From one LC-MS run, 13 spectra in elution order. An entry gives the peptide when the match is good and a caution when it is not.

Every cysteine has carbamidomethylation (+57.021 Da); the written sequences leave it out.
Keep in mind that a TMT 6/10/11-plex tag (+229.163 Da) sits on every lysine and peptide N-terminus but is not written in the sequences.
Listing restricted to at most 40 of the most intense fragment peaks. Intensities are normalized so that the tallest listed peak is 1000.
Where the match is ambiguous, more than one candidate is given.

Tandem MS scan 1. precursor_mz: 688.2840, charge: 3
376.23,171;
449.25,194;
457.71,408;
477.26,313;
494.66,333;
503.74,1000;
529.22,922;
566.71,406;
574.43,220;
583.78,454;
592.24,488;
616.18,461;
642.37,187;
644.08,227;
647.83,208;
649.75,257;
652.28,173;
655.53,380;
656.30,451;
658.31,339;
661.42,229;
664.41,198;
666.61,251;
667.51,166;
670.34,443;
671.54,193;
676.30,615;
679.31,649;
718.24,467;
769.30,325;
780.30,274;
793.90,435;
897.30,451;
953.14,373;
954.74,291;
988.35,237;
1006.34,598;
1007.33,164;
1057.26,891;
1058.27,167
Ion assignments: y10++ at 503.74; b6 at 1057.26; y7 at 679.31; y10 at 1006.34; y6 at 592.24; y11++ at 583.78; b5 at 897.30; parent-H3PO4+++ at 655.53; b4 at 769.30; y8 at 780.30; y10-H2O at 988.35; b9-H3PO4++ at 644.08; y12++ at 647.83; b5++ at 449.25; b8++ at 642.37; b6 iso1 at 1058.27; y10 iso1 at 1007.33
Best hit: S[Phospho]WGEQCPETSGTDSGR (highly likely)

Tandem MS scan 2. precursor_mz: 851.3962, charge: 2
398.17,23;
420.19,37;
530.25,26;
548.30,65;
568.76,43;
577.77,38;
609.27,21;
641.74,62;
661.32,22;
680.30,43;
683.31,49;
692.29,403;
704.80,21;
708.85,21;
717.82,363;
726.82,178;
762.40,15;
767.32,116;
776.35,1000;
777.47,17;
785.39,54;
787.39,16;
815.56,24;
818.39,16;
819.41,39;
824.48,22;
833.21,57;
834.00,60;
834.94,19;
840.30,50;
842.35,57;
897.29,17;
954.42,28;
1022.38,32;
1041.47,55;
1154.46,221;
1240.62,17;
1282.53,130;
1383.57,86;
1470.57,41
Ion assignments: b9 at 1154.46; b10 at 1282.53; b11 at 1383.57; y5 at 548.30; parent-H2O++ at 842.35; b8 at 1041.47; b5 at 840.30; b4 at 680.30; b12 at 1470.57; y4 at 420.19; y10 at 1022.38; b7 at 954.42; y5-H2O at 530.25; y6 at 661.32; b3 at 609.27; b6 at 897.29; y8-H2O at 787.39
Best hit: TMM[Oxidation]ACGGSIQTSVN (more likely than not) / TM[Oxidation]MACGGSIQTSVN (less likely)

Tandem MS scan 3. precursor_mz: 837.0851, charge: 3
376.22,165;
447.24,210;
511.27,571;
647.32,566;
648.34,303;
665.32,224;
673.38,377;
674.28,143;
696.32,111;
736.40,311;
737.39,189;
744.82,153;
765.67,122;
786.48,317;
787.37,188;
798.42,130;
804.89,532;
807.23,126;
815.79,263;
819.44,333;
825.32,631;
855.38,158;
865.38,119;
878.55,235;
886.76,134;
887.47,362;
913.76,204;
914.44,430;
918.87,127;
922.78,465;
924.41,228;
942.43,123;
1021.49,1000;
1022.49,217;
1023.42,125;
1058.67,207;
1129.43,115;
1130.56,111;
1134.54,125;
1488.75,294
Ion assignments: y8 at 1021.49; y8++ at 511.27; b12 at 1488.75; y7 at 924.41; y8 iso1 at 1022.49; b6 at 855.38; b12++ at 744.82; y9 at 1134.54; b7 at 942.43; b9-NH3 at 1129.43; y5 at 696.32
Best hit: VAPQN[Deamidated]DSFGTQLPPMHQQQR (more likely than not) / VAPQ[Deamidated]NDSFGTQLPPMHQQQR (less likely)

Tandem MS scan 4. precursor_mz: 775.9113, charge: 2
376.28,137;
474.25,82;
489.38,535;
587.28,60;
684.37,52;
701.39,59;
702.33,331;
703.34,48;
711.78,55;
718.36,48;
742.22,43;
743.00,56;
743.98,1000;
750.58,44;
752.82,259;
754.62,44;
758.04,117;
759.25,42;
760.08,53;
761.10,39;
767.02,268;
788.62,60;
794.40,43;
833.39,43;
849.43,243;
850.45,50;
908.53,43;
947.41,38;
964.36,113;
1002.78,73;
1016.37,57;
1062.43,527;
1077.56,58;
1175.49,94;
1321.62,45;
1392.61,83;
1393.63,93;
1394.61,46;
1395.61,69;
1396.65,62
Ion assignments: y2 at 489.38; b7 at 1062.43; b4 at 702.33; parent-H2O++ at 767.02; y5 at 849.43; y1 at 376.28; y6 at 964.36; b8 at 1175.49; b2 at 474.25; b3 at 587.28; y4-NH3 at 701.39; y7 at 1077.56; b4-H2O at 684.37; y5 iso1 at 850.45; b4 iso1 at 703.34; y4 at 718.36; b5 at 833.39
Best hit: S[Formyl]EIDMNDIK (highly likely)

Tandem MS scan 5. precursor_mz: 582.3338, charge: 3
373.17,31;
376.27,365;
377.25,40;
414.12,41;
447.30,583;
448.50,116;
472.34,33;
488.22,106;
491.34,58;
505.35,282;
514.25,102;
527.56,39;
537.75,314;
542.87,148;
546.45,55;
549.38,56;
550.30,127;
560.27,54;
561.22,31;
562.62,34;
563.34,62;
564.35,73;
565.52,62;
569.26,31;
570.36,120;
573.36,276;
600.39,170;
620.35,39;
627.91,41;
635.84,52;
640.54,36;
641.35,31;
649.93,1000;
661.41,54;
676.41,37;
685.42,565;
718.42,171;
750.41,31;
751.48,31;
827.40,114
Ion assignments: b11++ at 649.93; y2 at 447.30; b12++ at 685.42; y1 at 376.27; b8-H2O++ at 505.35; y5 at 718.42; b10++ at 600.39; b9++ at 542.87; b6 at 827.40; b8++ at 514.25; y3 at 546.45; b3 at 560.27; y4 at 661.41; y1 iso1 at 377.25
Best hit: S[Formyl]TNPGISIGDVAK (about even) / ST[Formyl]NPGISIGDVAK (less likely)

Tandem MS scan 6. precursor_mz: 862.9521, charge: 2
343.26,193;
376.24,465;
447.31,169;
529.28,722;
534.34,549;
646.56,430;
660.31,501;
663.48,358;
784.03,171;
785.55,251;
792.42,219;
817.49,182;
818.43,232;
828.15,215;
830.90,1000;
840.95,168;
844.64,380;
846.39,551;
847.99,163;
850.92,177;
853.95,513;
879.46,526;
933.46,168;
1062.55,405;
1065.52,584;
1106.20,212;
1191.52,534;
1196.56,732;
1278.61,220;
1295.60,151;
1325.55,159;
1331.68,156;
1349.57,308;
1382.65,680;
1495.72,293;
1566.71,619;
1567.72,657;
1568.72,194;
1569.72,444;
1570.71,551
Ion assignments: y8 at 1196.56; b3 at 529.28; y10 at 1382.65; y7 at 1065.52; b5 at 846.39; y3 at 534.34; b8 at 1191.52; y6 at 879.46; parent-H2O++ at 853.95; b4 at 660.31; y1 at 376.24; b7 at 1062.55; y4 or y9++ at 663.48; b10 at 1349.57; a5 at 818.43; b9 at 1278.61; y5 at 792.42; b1 at 343.26; y2 at 447.31; b6 at 933.46; y9 at 1325.55; b10-H2O at 1331.68
Best hit: LGEMWSEQ[Deamidated]SAK (almost certain)

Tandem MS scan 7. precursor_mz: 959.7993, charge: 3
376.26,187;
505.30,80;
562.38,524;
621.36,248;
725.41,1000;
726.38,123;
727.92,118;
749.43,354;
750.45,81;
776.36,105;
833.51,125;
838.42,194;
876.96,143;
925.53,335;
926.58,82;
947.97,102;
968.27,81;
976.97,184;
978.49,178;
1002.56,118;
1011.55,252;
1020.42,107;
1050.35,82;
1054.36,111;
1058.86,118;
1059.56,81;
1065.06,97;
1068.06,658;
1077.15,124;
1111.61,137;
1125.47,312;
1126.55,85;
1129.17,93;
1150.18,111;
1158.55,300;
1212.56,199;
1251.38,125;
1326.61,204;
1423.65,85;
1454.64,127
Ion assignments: y4 at 725.41; b19-H2O++ at 1068.06; y3 at 562.38; b4 at 749.43; y6 at 925.53; b8 at 1125.47; b20++ at 1158.55; b18-H2O++ at 1011.55; b3 at 621.36; y11 or b10 at 1326.61; b9 at 1212.56; y5 at 838.42; y1 at 376.26; b17++ at 976.97; b7 at 978.49; y15++ at 876.96; y8 at 1111.61; b11 at 1454.64; y22++ or b22++ at 1251.38; y14++ at 833.51; b19++ at 1077.15; y4 iso1 at 726.38; b11++ at 727.92; b18++ at 1020.42; y13++ or b12++ at 776.36; y19++ at 1065.06; y20++ at 1129.17; y12 at 1423.65; b8 iso1 at 1126.55; y6 iso1 at 926.58; b4 iso1 at 750.45; y2 at 505.30
Best hit: FMIQGGDFSNQN[Ammonia-loss]GTGGESIYGEK (more likely than not) / FMIQGGDFSN[Ammonia-loss]QNGTGGESIYGEK (less likely)

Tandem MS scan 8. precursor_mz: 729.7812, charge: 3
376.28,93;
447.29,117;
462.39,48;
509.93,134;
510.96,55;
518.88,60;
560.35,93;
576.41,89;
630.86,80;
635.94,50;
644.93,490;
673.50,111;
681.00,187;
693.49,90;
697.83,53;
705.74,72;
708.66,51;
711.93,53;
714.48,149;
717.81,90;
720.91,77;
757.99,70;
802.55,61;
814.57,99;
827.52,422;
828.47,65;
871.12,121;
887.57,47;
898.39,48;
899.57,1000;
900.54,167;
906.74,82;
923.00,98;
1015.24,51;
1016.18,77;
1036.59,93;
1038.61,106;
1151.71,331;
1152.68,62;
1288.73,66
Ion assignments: y6 at 899.57; b11++ at 644.93; b7 at 827.52; b10 at 1151.71; y10++ at 681.00; y6 iso1 at 900.54; b6 at 714.48; b15++ at 871.12; y2 at 447.29; y4 at 673.50; b9 at 1038.61; b14++ at 814.57; y16++ at 923.00; y7 at 1036.59; y1 at 376.28; y3 at 560.35; b12++ at 693.49; b10++ at 576.41; b16++ at 906.74; b13++ at 757.99; b11 at 1288.73; b7 iso1 at 828.47; b10 iso1 at 1152.68; y5 at 802.55; y7++ at 518.88; b11-H2O++ at 635.94; y15++ at 887.57
Best hit: IASGGVLPNIHPELLAK (almost certain)

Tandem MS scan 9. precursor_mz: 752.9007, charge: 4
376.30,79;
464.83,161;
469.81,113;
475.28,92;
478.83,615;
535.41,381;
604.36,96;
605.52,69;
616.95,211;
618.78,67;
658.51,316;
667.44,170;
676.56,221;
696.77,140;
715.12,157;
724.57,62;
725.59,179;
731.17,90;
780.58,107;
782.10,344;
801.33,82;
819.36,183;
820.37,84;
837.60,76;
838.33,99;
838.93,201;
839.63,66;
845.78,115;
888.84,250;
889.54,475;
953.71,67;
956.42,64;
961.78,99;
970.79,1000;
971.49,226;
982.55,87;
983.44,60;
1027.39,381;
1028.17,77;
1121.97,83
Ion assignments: y14++ at 970.79; b6++ at 478.83; b7++ at 535.41; y15++ at 1027.39; y11++ at 782.10; y13++ or y20+++ at 888.84; b8++ at 616.95; y12++ at 838.93; b5 at 819.36; y10++ at 725.59; b9++ at 667.44; b10-H2O++ at 715.12; b19+++ at 845.78; b11++ at 780.58; y3 at 604.36; y2 at 475.28; y6 at 982.55; b5 iso1 at 820.37; b17++ at 1121.97; b5-H2O at 801.33; y1 at 376.30; b6 at 956.42; y6 iso1 at 983.44
Best hit: DDEFT[Dehydrated]HLYTLIVRPDNTYEVK (less likely) / DD[Dehydrated]EFTHLYTLIVRPDNTYEVK (less likely) / D[Dehydrated]DEFTHLYTLIVRPDNTYEVK (less likely) / DDE[Dehydrated]FTHLYTLIVRPDNTYEVK (less likely)

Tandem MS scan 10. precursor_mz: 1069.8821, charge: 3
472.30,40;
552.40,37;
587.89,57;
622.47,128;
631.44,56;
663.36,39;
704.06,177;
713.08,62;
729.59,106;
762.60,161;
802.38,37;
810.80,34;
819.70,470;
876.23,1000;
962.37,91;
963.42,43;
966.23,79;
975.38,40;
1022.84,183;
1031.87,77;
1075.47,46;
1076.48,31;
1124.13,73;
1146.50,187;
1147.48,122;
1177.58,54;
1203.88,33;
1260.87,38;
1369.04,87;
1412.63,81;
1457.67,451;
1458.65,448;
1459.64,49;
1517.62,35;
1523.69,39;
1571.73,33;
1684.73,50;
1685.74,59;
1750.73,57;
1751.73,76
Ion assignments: b14++ at 876.23; b13++ at 819.70; y13 at 1457.67; y13 iso1 at 1458.65; y10 at 1146.50; b17-H2O++ or b17-NH3++ at 1022.84; b11-H2O++ at 704.06; b12++ at 762.60; b10-H2O++ at 622.47; y10 iso1 at 1147.48; y13++ at 729.59; y8 at 962.37; b23++ at 1369.04; b24++ at 1412.63; b14 iso1 at 1751.73; b11++ at 713.08; y15 iso1 at 1685.74; b14 at 1750.73; b9++ at 587.89; b10++ at 631.44; y15 at 1684.73; y9 at 1075.47; y8 iso1 at 963.42; y4 at 472.30; b4 at 663.36; b12 at 1523.69; b21++ at 1260.87; y7 at 802.38; b8++ at 552.40; y9 iso1 at 1076.48
Best hit: AD[Dehydrated]HQPLTEASYVNLPTIALCNTDSPLR (about even) / ADHQPLT[Dehydrated]EASYVNLPTIALCNTDSPLR (less likely) / ADHQPLTE[Dehydrated]ASYVNLPTIALCNTDSPLR (less likely)

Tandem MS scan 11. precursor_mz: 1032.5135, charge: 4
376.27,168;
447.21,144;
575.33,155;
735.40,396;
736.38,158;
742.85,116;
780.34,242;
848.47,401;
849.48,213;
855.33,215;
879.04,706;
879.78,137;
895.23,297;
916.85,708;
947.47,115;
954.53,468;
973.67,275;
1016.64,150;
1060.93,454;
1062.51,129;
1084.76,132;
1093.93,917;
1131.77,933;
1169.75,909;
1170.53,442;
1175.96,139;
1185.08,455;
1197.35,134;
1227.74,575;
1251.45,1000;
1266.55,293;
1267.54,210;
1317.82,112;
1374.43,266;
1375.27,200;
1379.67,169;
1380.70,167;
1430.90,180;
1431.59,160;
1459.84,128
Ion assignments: b18++ at 1169.75; b22+++ at 916.85; b21+++ at 879.04; b23+++ at 954.53; b26+++ at 1060.93; y5 at 848.47; y4 at 735.40; y14++ at 895.23; y9 at 1266.55; b22++ at 1374.43; b18+++ at 780.34; b20+++ at 855.33; y5 iso1 at 849.48; y9 iso1 at 1267.54; b23++ at 1430.90; y10 at 1379.67; y1 at 376.27; y10 iso1 at 1380.70; y4 iso1 at 736.38; y3 at 575.33; y2 at 447.21; y7 at 1062.51; y6 at 947.47; b21++ at 1317.82
Best hit: AIVDCGFEHPSEVQHECIPQAILGM[Oxidation]DVLCQAK via the M+1 peak (highly likely)

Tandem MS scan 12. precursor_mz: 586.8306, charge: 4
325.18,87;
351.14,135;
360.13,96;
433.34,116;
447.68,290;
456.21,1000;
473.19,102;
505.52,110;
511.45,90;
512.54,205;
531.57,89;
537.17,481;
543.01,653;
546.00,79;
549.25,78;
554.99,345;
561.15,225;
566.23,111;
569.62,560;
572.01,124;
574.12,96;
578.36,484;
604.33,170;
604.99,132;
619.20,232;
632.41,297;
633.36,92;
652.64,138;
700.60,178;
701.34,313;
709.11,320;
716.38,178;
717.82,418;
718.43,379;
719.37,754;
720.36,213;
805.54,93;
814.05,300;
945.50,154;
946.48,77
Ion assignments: -
Best hit: no peptide assigned

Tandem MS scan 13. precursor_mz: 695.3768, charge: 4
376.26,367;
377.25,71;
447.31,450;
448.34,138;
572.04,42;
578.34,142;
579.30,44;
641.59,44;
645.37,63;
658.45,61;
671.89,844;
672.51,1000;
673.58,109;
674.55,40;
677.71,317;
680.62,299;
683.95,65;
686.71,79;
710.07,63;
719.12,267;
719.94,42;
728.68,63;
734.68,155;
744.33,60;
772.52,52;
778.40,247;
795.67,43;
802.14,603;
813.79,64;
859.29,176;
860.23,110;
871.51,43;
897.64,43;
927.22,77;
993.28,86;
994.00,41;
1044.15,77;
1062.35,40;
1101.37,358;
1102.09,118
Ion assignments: b8++ at 671.89; y2 at 447.31; y1 at 376.26; b15++ at 1101.37; y10++ at 719.12; y3 at 578.34; y2 iso1 at 448.34; b13++ at 993.28; y1 iso1 at 377.25; b10++ at 813.79; b4 at 658.45; y3 iso1 at 579.30; y11++ at 897.64
Best hit: S[Formyl]SILLDVKPWDDETDMAK (less likely) / SS[Formyl]ILLDVKPWDDETDMAK (less likely)

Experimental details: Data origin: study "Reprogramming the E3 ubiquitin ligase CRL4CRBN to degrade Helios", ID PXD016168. Material from Homo sapiens was analysed. Sample details: run type: fraction series; strain: Jurkat; material: cells; health: T-cell acute lymphoblastic leukemia cell line; time: 4 hours; tmt channels: vehicle (DMSO) x3, ALV1 1 µM, ALV2 1 µM; fraction: 1. Protein cleavage by trypsin. Acquisition details: instrument Orbitrap Fusion Lumos, fragmentation CID. Fragment tolerance: 0.5 m/z.